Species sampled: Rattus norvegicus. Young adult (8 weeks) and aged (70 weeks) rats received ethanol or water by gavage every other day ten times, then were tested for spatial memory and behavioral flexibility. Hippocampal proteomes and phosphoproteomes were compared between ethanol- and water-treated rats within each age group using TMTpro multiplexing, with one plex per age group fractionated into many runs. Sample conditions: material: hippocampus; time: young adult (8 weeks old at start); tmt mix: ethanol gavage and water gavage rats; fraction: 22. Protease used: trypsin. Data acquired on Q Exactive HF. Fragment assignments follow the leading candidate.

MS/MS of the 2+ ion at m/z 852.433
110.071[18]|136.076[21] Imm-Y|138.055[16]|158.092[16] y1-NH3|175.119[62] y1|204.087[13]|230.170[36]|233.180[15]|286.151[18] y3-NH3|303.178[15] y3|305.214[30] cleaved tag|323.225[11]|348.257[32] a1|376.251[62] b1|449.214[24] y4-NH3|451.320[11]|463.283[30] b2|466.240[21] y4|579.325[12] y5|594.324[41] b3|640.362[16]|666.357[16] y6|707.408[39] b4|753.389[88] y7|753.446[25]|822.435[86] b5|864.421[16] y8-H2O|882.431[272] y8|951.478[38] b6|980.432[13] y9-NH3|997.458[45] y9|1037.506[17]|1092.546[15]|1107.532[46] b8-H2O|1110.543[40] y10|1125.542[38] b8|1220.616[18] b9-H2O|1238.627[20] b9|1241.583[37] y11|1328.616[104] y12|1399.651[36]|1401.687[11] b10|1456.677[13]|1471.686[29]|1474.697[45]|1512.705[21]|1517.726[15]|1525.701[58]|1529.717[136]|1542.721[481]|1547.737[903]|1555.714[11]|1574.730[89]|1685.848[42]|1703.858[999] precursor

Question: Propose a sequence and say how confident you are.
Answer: (+304.21)-ASMLDESSLYGAR [0.99]

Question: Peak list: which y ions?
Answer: y1, y3, y4, y5, y6, y7, y8, y9, y10, y11 and y12.